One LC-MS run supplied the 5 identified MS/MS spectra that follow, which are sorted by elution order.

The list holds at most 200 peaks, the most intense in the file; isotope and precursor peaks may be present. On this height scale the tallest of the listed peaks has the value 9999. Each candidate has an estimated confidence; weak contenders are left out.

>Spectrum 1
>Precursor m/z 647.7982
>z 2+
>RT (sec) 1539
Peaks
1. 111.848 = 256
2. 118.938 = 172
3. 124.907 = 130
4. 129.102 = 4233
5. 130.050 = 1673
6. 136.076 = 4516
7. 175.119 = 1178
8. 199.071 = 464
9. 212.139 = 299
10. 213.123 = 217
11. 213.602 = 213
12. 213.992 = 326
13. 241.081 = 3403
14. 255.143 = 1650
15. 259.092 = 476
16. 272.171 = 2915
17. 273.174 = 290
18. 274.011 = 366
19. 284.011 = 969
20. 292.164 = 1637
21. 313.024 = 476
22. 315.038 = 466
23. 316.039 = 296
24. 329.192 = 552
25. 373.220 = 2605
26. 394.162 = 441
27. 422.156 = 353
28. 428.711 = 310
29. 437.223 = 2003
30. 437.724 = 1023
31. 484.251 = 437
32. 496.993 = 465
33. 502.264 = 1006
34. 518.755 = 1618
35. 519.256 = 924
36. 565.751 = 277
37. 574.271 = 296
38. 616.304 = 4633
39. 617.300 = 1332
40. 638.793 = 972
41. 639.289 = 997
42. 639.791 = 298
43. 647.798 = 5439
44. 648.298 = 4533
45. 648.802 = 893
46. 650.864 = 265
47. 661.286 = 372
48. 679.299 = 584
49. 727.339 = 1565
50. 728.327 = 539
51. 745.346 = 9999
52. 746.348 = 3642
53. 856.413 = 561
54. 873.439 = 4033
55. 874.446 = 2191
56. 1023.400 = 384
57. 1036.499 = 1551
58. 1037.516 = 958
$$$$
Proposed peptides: {"[Acetyl]-SEYKENETPR": "99%"}
Mods: acetylation on the N-terminus
Calculated mass: 1293.5837 Da
Share of listed intensity explained: 85%
Source protein: Putative ankyrin repeat domain-containing protein 26-like protein (ANKRD26P1, Q6NSI1)
Location: 221-230
Taxon: Homo sapiens
Residues whose order the peaks leave open: none
Matched peaks: 175.119 (y1), 272.171 (y2), 373.220 (y3), 502.264 (y4), 616.304 (y5), 745.346 (y6), 873.439 (y7), 437.223 (y7++), 1036.499 (y8), 518.755 (y8++), 130.050 (b1), 259.092 (b2), 422.156 (b3), 679.299 (b5), 255.143 (y2-NH3), 484.251 (y4-H2O), 727.339 (y6-H2O), 728.327 (y6-NH3), 856.413 (y7-NH3), 428.711 (y7-NH3++), 574.271 (y9-H2O++), 241.081 (b2-H2O), 661.286 (b5-H2O), 394.162 (a3), 638.793 (parent-H2O++), 639.289 (parent-NH3++), 647.798 (parent++), 292.164 (int YK), 136.076 (immonium Y), 273.174 (y2 isotope), 437.724 (y7++ isotope), 519.256 (y8++ isotope), 639.791 (parent-NH3++ isotope), 648.298 (parent++ isotope), 648.802 (parent++ 2nd isotope), 746.348 (y6 isotope), 874.446 (y7 isotope)

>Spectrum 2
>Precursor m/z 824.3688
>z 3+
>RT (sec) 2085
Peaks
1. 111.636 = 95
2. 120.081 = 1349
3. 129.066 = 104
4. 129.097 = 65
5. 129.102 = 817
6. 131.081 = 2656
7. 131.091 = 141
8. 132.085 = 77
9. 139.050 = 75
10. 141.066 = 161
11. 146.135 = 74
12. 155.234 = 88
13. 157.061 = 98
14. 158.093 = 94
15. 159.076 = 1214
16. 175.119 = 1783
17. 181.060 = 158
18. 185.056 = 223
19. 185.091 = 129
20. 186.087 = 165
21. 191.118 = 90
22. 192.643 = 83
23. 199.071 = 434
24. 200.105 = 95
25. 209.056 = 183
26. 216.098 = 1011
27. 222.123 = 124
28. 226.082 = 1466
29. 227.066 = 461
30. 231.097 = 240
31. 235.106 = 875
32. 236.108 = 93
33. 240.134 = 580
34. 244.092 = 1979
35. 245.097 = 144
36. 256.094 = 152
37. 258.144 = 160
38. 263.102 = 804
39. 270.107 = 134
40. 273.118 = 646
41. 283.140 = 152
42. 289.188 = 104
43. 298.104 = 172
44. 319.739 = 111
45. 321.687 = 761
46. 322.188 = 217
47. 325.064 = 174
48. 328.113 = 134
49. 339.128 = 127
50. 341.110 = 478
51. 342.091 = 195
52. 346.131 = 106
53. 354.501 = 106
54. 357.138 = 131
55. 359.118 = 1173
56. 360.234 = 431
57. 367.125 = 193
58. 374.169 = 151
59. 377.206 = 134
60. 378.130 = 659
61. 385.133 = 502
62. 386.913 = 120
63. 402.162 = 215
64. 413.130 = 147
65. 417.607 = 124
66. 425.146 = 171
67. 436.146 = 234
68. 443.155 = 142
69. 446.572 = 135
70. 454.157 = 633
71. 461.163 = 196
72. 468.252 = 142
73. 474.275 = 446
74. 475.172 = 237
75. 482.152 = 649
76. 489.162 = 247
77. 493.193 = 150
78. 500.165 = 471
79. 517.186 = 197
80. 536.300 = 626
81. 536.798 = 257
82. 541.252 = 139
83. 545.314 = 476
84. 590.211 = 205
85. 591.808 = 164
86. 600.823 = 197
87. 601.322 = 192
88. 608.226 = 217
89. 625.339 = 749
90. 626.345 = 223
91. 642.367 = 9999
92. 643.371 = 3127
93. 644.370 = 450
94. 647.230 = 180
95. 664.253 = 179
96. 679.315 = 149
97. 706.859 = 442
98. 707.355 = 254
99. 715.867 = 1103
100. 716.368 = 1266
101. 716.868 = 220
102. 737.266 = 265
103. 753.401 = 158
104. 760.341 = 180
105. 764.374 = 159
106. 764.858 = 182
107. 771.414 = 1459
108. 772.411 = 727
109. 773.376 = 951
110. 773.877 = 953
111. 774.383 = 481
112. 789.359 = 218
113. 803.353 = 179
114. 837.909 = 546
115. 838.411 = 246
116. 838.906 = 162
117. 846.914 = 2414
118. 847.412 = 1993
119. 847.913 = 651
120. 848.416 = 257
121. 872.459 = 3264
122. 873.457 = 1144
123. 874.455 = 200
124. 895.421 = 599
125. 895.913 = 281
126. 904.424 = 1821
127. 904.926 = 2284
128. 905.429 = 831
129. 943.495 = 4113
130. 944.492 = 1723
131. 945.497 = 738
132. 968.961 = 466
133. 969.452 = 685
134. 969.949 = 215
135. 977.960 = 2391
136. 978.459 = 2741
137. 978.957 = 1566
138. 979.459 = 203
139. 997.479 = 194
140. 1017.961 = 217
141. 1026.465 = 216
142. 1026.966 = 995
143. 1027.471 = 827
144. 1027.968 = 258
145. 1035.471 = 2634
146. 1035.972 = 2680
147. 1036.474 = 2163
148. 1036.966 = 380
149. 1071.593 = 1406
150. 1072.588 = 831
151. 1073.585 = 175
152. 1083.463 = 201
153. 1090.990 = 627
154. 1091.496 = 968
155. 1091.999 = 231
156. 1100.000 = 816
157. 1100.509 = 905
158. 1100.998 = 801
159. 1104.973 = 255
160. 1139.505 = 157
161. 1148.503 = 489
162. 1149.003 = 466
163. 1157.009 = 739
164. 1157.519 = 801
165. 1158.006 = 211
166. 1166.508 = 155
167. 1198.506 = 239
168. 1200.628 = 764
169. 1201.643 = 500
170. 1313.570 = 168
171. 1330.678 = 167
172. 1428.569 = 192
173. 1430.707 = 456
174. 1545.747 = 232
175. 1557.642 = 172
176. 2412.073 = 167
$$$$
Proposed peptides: {"SANEDFDFDTEEKATEPANGKR": "99%"}
Mods: none
Calculated mass: 2470.0884 Da
Share of listed intensity explained: 87%
Source protein: Putative ankyrin repeat domain-containing protein 26-like protein (ANKRD26P1, Q6NSI1)
Location: 280-301
Taxon: Homo sapiens
Residues whose order the peaks leave open: S1-A2, T10-E11, G20-K21
Matched peaks: 175.119 (y1), 360.234 (y3), 474.275 (y4), 545.314 (y5), 642.367 (y6), 321.687 (y6++), 771.414 (y7), 872.459 (y8), 943.495 (y9), 1071.593 (y10), 536.300 (y10++), 1200.628 (y11), 600.823 (y11++), 1430.707 (y13), 715.867 (y13++), 1545.747 (y14), 773.376 (y14++), 846.914 (y15++), 904.424 (y16++), 977.960 (y17++), 1035.471 (y18++), 1100.000 (y19++), 1157.009 (y20++), 159.076 (b2), 273.118 (b3), 402.162 (b4), 517.186 (b5), 664.253 (b6), 158.093 (y1-NH3), 625.339 (y6-NH3), 753.401 (y7-H2O), 377.206 (y7-H2O++), 591.808 (y11-H2O++), 706.859 (y13-H2O++), 764.374 (y14-H2O++), 764.858 (y14-NH3++), 837.909 (y15-H2O++), 895.421 (y16-H2O++), 968.961 (y17-H2O++), 969.452 (y17-NH3++), 1026.465 (y18-H2O++), 1026.966 (y18-NH3++), 1090.990 (y19-H2O++), 1148.503 (y20-NH3++), 141.066 (b2-H2O), 256.094 (b3-NH3), 385.133 (b4-NH3), 500.165 (b5-NH3), 647.230 (b6-NH3), 131.081 (a2), 374.169 (a4), 186.087 (int AN), 216.098 (int NE-CO), 226.082 (int NE-H2O), 231.097 (int TE), 235.106 (int DF-CO), 240.134 (int EK-H2O), 244.092 (int NE), 258.144 (int EK), 263.102 (int DF), 283.140 (int PAN), 341.110 (int NED-H2O), 359.118 (int NED), 378.130 (int DFD), 468.252 (int PANGK), 493.193 (int FDTE), 120.081 (immonium F), 132.085 (a2 isotope), 236.108 (int DF-CO isotope), 245.097 (int NE isotope), 322.188 (y6++ isotope), 536.798 (y10++ isotope), 601.322 (y11++ isotope), 626.345 (y6-NH3 isotope), 643.371 (y6 isotope), 644.370 (y6 2nd isotope), 707.355 (y13-H2O++ isotope), 716.368 (y13++ isotope), 716.868 (y13++ 2nd isotope), 772.411 (y7 isotope), 773.877 (y14++ isotope), 774.383 (y14++ 2nd isotope), 838.411 (y15-H2O++ isotope), 838.906 (y15-H2O++ 2nd isotope), 847.412 (y15++ isotope), 847.913 (y15++ 2nd isotope), 848.416 (y15++ 3rd isotope), 873.457 (y8 isotope), 874.455 (y8 2nd isotope), 904.926 (y16++ isotope), 905.429 (y16++ 2nd isotope), 944.492 (y9 isotope), 945.497 (y9 2nd isotope), 969.949 (y17-NH3++ isotope), 978.459 (y17++ isotope), 978.957 (y17++ 2nd isotope), 979.459 (y17++ 3rd isotope), 1027.471 (y18-NH3++ isotope), 1027.968 (y18-NH3++ 2nd isotope), 1035.972 (y18++ isotope), 1036.474 (y18++ 2nd isotope), 1072.588 (y10 isotope), 1073.585 (y10 2nd isotope), 1091.496 (y19-H2O++ isotope), 1091.999 (y19-H2O++ 2nd isotope), 1100.509 (y19++ isotope), 1149.003 (y20-NH3++ isotope), 1157.519 (y20++ isotope)

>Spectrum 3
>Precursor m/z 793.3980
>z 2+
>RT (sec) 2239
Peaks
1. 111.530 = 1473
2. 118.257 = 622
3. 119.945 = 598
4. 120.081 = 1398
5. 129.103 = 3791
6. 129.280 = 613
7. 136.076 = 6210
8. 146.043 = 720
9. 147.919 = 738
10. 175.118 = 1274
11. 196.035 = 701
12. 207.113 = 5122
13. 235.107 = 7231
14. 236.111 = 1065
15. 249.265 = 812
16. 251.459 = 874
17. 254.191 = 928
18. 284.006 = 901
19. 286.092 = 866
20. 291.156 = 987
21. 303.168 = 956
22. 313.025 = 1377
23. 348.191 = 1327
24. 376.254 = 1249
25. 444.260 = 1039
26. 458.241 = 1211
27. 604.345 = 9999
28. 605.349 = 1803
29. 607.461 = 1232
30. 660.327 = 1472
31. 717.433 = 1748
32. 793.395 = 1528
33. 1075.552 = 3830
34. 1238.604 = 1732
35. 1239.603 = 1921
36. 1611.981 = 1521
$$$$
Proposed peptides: {"YAIYNEDIPMTKK": "99%"}
Mods: none
Calculated mass: 1584.7858 Da
Share of listed intensity explained: 70%
Source protein: Putative ankyrin repeat domain-containing protein 26-like protein (ANKRD26P1, Q6NSI1)
Location: 155-167
Taxon: Homo sapiens
Residues whose order the peaks leave open: Y1-A2, N5-D7, P9-M10, T11-K13
Matched peaks: 376.254 (y3), 604.345 (y5), 717.433 (y6), 1075.552 (y9), 1238.604 (y10), 235.107 (b2), 348.191 (b3), 129.103 (y1-H2O), 207.113 (a2), 793.395 (parent++), 458.241 (int PMTK), 136.076 (immonium Y), 236.111 (b2 isotope), 605.349 (y5 isotope), 1239.603 (y10 isotope)

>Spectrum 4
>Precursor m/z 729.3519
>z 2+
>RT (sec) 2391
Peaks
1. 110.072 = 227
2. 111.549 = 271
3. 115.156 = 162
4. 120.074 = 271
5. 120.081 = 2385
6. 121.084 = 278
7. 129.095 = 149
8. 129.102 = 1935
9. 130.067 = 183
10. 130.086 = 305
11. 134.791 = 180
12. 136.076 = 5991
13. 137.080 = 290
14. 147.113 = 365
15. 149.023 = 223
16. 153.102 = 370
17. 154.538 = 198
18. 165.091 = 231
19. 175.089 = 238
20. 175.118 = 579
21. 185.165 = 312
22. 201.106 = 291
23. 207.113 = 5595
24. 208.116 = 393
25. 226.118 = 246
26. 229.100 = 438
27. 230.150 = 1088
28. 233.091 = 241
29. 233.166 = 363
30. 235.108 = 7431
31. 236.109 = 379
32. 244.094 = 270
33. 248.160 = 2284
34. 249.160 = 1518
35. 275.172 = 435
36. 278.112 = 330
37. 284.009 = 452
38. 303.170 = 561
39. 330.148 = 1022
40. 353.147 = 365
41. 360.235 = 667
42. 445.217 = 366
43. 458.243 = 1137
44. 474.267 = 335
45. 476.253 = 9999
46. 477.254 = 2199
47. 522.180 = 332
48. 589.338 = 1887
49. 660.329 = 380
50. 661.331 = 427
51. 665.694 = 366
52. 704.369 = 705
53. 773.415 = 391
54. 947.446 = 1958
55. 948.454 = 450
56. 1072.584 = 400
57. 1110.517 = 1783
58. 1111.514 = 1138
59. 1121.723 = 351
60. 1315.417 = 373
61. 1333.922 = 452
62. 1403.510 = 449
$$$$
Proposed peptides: {"YAIYNEDIPMTK": "99%"}
Mods: none
Calculated mass: 1456.6908 Da
Share of listed intensity explained: 76%
Source protein: Putative ankyrin repeat domain-containing protein 26-like protein (ANKRD26P1, Q6NSI1)
Location: 155-166
Taxon: Homo sapiens
Residues whose order the peaks leave open: Y1-A2, N5-E6, P9-M10
Matched peaks: 147.113 (y1), 248.160 (y2), 476.253 (y4), 589.338 (y5), 704.369 (y6), 947.446 (y8), 1110.517 (y9), 235.108 (b2), 129.102 (y1-H2O), 130.086 (y1-NH3), 230.150 (y2-H2O), 458.243 (y4-H2O), 207.113 (a2), 201.106 (int PM-CO), 229.100 (int PM), 244.094 (int NE), 278.112 (int YN), 330.148 (int PMT), 522.180 (int YNED), 136.076 (immonium Y), 137.080 (immonium Y isotope), 208.116 (a2 isotope), 236.109 (b2 isotope), 477.254 (y4 isotope), 948.454 (y8 isotope), 1111.514 (y9 isotope)

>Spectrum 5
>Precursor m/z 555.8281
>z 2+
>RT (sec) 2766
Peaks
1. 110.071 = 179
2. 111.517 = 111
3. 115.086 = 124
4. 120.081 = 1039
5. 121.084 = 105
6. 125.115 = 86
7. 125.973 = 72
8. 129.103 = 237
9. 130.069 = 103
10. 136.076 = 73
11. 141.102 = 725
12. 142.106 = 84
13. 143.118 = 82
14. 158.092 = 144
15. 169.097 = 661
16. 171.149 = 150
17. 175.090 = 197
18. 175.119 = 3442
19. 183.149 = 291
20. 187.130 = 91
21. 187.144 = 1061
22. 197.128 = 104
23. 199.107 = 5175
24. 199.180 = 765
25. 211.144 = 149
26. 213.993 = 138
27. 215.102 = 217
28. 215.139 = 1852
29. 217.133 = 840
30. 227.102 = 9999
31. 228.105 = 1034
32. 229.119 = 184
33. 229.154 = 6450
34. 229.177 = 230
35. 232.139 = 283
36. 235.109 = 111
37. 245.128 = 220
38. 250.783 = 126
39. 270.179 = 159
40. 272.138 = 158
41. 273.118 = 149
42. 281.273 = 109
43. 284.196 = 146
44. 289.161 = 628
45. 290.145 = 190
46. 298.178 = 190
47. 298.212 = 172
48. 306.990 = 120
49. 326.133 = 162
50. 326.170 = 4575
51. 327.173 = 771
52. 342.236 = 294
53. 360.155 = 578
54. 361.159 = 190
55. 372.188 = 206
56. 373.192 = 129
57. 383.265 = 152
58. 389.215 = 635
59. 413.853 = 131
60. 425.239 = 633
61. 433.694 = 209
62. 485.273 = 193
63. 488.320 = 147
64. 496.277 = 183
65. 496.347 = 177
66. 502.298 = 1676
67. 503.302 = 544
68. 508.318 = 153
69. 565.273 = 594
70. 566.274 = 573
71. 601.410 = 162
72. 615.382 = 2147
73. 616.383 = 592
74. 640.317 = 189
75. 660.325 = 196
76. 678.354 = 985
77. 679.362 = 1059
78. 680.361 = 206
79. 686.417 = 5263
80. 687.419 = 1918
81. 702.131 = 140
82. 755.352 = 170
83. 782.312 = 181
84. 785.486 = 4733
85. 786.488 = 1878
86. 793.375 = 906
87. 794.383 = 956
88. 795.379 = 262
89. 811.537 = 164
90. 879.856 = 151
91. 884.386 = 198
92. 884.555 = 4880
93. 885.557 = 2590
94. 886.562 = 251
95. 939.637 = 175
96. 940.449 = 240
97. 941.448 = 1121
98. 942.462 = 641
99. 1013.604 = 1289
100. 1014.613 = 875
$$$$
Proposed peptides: {"PEVVALLVDR": "99%"}
Mods: none
Calculated mass: 1109.6445 Da
Share of listed intensity explained: 66%
Source protein: Putative ankyrin repeat domain-containing protein 26-like protein (ANKRD26P1, Q6NSI1)
Location: 96-105
Taxon: Homo sapiens
Residues whose order the peaks leave open: none
Matched peaks: 175.119 (y1), 290.145 (y2), 389.215 (y3), 502.298 (y4), 615.382 (y5), 686.417 (y6), 785.486 (y7), 884.555 (y8), 1013.604 (y9), 227.102 (b2), 326.170 (b3), 425.239 (b4), 496.277 (b5), 158.092 (y1-NH3), 272.138 (y2-H2O), 273.118 (y2-NH3), 372.188 (y3-NH3), 485.273 (y4-NH3), 199.107 (a2), 298.178 (a3), 215.102 (int VD), 229.119 (int EV), 270.179 (int VVA), 284.196 (int VAL), 298.212 (int ALL), 383.265 (int VVAL), 228.105 (b2 isotope), 327.173 (b3 isotope), 503.302 (y4 isotope), 616.383 (y5 isotope), 687.419 (y6 isotope), 786.488 (y7 isotope), 885.557 (y8 isotope), 886.562 (y8 2nd isotope), 1014.613 (y9 isotope)

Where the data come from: Organism(s): Homo sapiens. Fragmentation = HCD.